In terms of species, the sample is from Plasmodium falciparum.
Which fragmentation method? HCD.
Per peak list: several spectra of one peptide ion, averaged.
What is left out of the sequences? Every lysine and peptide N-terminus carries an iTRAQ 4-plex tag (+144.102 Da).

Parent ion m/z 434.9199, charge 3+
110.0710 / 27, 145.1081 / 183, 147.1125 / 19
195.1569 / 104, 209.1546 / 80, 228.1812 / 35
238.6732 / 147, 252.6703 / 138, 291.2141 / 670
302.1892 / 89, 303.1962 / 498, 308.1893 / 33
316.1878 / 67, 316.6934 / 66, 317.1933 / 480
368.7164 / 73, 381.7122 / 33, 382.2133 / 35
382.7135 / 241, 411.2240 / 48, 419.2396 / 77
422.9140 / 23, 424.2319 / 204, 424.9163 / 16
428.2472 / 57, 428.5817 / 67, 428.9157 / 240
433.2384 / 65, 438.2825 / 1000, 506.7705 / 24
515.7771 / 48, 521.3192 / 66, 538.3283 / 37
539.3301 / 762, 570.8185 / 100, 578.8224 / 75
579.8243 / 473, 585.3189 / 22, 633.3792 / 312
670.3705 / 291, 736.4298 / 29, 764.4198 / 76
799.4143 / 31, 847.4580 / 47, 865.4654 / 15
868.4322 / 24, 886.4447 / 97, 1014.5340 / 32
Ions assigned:
ion	m/z
y1 +K	291.2141
y2 +F	438.2825
y3 +T	539.3301
y4 +M	670.3705
y5 +E	799.4143
y6 +S	886.4447
b1(2+) +K	209.1546
b2(2+) +S	252.6703
b3 +E	633.3792
b3(2+)	317.1933
b4 +M	764.4198
b4(2+)	382.7135
b5 +T	865.4654
b5(2+)	433.2384
b6(2+) +F	506.7705
y3-H2O	521.3192
y6-H2O	868.4322
b3-H2O(2+)	308.1893
b5-H2O	847.4580
b5-H2O(2+)	424.2319
a4	736.4298
parent-H2O(3+)	428.9157
intact tag	145.1081
Peptide candidates:
1) KSEMTFK - high, 99%
Mods: only the fixed ones; Chemical formula: C50[13C]9H99N12[15N]3O15S; Intensity explained: 69%; Order not shown by the fragments: none